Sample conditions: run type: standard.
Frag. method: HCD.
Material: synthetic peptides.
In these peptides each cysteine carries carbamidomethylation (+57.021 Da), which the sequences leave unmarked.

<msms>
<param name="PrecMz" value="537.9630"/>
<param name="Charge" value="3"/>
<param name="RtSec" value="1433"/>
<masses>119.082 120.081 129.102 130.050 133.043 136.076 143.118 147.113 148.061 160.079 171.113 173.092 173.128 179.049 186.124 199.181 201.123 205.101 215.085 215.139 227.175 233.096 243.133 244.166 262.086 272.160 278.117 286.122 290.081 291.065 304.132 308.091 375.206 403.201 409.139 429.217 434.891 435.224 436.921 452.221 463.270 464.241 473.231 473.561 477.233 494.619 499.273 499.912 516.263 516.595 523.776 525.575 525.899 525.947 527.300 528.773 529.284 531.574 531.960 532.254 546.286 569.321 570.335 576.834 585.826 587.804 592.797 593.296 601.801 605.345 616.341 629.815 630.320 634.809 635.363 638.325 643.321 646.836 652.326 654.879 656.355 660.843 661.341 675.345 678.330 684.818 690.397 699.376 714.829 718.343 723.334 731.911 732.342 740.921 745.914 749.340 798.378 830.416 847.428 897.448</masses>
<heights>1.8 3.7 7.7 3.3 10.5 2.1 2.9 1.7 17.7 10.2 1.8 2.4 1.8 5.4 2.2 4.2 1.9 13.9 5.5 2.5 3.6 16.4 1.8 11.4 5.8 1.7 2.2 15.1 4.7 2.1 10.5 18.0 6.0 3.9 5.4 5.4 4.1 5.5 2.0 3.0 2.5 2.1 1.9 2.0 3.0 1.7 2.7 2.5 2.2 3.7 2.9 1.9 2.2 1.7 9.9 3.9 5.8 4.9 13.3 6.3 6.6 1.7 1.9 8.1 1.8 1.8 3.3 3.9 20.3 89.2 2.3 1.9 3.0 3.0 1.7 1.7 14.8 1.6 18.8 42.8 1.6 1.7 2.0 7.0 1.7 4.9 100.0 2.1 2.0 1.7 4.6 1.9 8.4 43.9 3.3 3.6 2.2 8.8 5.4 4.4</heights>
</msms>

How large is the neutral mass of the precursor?
A neutral mass of 1610.867 Da follows from (m/z − 1.00728) × 3.

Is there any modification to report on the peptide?
No, nothing to report.

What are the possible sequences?
* MTAVGVQAQRPLGQR	99%

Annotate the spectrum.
{"690.397": "y13 2+", "605.345": "y11 2+", "740.921": "y14 2+", "654.879": "y12 2+", "233.096": "b2", "286.122": "b3-H2O", "205.101": "a2", "531.960": "p-H2O 3+", "304.132": "b3", "527.300": "y9 2+", "576.834": "y10 2+", "375.206": "a4", "215.085": "b2-H2O", "403.201": "b4", "143.118": "internal-AV-CO", "463.270": "y8 2+", "173.092": "internal-TA", "436.921": "y12 3+", "731.911": "y14-H2O 2+", "570.335": "y5", "171.113": "internal-AV", "272.160": "internal-TAV", "646.836": "b13-NH3 2+"}